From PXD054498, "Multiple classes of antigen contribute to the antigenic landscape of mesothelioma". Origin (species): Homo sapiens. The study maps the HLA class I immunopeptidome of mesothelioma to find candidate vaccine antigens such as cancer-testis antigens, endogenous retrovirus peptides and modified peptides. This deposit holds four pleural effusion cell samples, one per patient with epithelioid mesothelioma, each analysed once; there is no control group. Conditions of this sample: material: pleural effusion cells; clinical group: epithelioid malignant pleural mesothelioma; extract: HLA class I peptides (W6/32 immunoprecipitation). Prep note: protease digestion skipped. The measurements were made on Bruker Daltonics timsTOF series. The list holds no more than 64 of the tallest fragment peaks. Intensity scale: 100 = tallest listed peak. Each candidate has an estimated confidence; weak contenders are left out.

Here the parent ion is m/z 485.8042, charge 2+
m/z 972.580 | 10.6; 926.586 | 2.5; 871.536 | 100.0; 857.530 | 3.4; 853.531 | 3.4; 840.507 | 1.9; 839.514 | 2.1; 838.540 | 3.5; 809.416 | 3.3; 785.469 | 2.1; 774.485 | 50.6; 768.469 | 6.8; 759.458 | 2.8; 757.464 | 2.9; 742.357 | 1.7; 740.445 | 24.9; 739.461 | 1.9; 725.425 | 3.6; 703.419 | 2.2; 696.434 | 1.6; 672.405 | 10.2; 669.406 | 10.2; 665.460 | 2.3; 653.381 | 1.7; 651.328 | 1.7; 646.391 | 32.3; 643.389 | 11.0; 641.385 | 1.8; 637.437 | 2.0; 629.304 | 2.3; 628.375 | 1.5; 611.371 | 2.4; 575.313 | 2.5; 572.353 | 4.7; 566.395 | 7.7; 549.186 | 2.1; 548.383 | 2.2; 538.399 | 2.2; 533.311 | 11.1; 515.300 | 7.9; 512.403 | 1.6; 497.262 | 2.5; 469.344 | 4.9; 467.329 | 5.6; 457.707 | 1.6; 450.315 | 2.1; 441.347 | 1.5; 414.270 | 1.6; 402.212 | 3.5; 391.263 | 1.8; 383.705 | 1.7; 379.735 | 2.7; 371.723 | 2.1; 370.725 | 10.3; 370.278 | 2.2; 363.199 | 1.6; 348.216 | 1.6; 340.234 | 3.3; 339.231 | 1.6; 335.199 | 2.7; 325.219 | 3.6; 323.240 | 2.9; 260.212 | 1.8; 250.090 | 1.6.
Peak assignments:
* 533.311 = y5+
* 646.391 = y6+
* 774.485 = y7+
* 871.536 = y8+
* 325.219 = b3+
* 566.395 = b5+
* 665.460 = b6+
* 768.469 = b7+
* 839.514 = b8+
* 757.464 = y7-NH3+
* 548.383 = b5-H2O+
* 538.399 = a5+
* 339.231 = int(PKL)
* 370.278 = int(KLK)
* 402.212 = int(KVCA)
* 467.329 = int(PKLK)
* 469.344 = int(KLKV)
* 669.406 = int(PKLKVC)
* 840.507 = b8+ isotope
Top hit: VPKLKVCAL
Match confidence: confident, 99%
Molecular formula: C45H83N11O10S; Precursor error: -11.0 ppm; Explained intensity: 61%; Backbone bonds with an ion: 8 of 8; Source protein: Large ribosomal subunit protein eL18 (RPL18, Q07020); Protein positions: 95-103; Organism: Homo sapiens; Residues the ladder does not order: none